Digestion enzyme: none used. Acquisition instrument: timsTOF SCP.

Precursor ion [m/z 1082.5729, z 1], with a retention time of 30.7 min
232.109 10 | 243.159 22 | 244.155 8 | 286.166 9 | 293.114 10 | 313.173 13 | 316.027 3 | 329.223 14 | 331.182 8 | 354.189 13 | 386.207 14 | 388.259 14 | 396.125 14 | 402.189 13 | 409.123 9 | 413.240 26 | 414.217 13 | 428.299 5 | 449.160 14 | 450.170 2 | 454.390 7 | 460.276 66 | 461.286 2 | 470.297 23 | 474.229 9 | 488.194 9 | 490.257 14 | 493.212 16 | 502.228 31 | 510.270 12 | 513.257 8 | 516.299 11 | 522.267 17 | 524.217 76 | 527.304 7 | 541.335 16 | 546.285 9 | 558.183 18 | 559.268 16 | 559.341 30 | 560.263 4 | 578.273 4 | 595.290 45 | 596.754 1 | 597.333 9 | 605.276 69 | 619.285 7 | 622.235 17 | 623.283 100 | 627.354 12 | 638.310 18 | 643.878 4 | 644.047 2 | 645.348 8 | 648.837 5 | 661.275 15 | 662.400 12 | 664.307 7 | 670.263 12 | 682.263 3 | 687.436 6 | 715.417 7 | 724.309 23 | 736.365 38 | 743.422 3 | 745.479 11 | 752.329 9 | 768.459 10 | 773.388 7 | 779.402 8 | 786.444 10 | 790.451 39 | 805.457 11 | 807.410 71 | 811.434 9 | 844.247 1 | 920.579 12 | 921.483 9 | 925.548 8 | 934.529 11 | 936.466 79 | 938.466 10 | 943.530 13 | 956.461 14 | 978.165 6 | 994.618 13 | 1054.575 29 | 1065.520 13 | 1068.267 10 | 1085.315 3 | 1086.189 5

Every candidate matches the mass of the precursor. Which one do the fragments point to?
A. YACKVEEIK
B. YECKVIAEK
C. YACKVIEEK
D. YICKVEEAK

B; YECKVIAEK. Matches among the b and y ions: 1 for A, 11 for B, 2 for C and 2 for D.

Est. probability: 0.99
Fragment ions: 460.276 y4, 559.341 y5, 687.436 y6, 790.451 y7, 293.114 b2, 396.125 b3, 524.217 b4, 623.283 b5, 736.365 b6, 807.410 b7, 936.466 b8, 541.335 y5-H2O, 605.276 b5-H2O, 595.290 a5, 779.402 a7, 1065.520 precursor-NH3, 232.109 internal CK, 331.182 internal CKV, 413.240 internal VIAE, 461.286 y4 13C